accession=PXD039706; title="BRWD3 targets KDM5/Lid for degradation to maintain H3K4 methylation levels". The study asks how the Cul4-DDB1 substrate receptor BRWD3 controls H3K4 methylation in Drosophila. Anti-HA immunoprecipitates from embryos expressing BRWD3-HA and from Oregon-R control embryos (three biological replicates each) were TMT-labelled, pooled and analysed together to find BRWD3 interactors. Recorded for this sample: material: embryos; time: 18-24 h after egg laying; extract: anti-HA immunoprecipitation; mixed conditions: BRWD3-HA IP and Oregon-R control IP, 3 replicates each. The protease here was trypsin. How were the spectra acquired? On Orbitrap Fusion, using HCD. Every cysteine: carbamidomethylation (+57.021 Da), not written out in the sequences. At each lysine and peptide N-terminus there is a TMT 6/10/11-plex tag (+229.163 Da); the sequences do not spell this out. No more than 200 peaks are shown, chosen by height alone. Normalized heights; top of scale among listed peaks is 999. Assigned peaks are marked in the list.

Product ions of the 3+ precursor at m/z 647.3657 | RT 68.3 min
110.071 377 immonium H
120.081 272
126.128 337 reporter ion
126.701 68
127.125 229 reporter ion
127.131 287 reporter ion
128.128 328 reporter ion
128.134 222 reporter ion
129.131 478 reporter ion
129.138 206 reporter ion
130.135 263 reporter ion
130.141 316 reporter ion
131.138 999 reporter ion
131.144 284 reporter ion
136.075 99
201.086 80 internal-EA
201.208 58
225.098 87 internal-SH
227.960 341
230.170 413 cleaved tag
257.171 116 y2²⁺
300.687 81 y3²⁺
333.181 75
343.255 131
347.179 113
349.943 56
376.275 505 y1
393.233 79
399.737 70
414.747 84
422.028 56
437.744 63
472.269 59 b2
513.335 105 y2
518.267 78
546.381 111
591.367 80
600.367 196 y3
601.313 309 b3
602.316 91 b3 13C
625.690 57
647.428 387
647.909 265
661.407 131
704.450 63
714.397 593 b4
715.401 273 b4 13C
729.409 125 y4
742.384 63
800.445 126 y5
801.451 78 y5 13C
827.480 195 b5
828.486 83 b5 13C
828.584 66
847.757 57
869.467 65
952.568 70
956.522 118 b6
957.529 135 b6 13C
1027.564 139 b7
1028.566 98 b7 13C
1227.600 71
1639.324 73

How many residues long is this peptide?
Number of residues: 13.

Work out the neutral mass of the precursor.
Neutral mass = 3 × (m/z − 1.00728) = 1939.075 Da.

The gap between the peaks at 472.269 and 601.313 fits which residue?
Gap of 129.044 observed, consistent with residue mass 129.043 for glutamate (E).

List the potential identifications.
NQELIEALAESHK
Conf.: 99%

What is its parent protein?
NF-kappa-B essential modulator (key, Q9GYV5), residues 309 to 321 (other genes whose proteins hold it: 1).

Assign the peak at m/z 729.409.
m/z 729.409 represents y4, namely the last 4 residues (ESHK), charge 1+.

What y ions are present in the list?
y1, y2, y3, y4 and y5.

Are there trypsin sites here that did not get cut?
None were missed.